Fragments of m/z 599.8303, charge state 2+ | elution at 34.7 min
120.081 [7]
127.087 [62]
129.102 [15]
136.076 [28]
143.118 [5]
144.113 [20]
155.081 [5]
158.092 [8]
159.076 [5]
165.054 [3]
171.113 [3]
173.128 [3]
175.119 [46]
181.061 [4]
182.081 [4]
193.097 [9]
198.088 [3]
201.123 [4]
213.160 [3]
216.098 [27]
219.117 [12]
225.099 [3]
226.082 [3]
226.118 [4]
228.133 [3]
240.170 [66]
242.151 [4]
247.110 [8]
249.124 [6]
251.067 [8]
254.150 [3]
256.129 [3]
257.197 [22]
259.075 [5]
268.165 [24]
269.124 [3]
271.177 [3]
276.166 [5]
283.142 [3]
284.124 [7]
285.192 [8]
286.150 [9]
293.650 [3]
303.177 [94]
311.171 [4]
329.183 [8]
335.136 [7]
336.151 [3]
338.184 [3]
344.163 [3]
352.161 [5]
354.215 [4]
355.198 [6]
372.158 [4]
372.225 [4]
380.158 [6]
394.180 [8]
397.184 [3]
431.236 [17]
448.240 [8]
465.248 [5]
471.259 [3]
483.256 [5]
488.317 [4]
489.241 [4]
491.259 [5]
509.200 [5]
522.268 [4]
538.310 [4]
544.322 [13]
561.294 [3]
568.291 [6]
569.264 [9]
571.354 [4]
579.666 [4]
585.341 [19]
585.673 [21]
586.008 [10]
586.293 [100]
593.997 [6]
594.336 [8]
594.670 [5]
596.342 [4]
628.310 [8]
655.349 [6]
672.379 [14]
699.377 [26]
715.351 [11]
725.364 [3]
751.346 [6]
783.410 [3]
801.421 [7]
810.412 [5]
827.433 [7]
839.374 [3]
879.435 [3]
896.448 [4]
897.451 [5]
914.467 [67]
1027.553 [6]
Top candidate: K(+43.01)LSQLPADQR
Conf.: very likely, 85%
Next best: something else, long shot, 15%
Calculated monoisotopic mass: 1197.6466 Da | Precursor error: -0.4 ppm | Intensity explained: 50% | Backbone bonds with an ion: 8 of 9 | Protein match: Delta-1-pyrroline-5-carboxylate synthase (PTSG_08123, F2UI23) | Precursor neutral mass: 1197.646 Da | Order not shown by the fragments: A7-D8
Matched peaks:
586.293 → y5
303.177 → y2
914.467 → y8
175.119 → y1
216.098 → int(SQ)
699.377 → y6
268.165 → b2-NH3
257.197 → a2
144.113 → a1
286.150 → y2-NH3
569.264 → y5-NH3
329.183 → int(LSQ)
158.092 → y1-NH3
285.192 → b2
827.433 → y7
284.124 → int(PAD)
1027.553 → y9
355.198 → b3-NH3
810.412 → y7-NH3
483.256 → b4-NH3
897.451 → y8-NH3
354.215 → b3-H2O
372.225 → b3
201.123 → int(LS)
311.171 → int(LSQ-H2O)
489.241 → y4
596.342 → b5-NH3
242.151 → int(QL)
173.128 → int(LS-CO)
293.650 → y5²⁺
198.088 → int(SQ-H2O)

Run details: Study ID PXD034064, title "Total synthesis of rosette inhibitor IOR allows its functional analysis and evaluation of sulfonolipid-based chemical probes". Digestion of the proteins employed trypsin.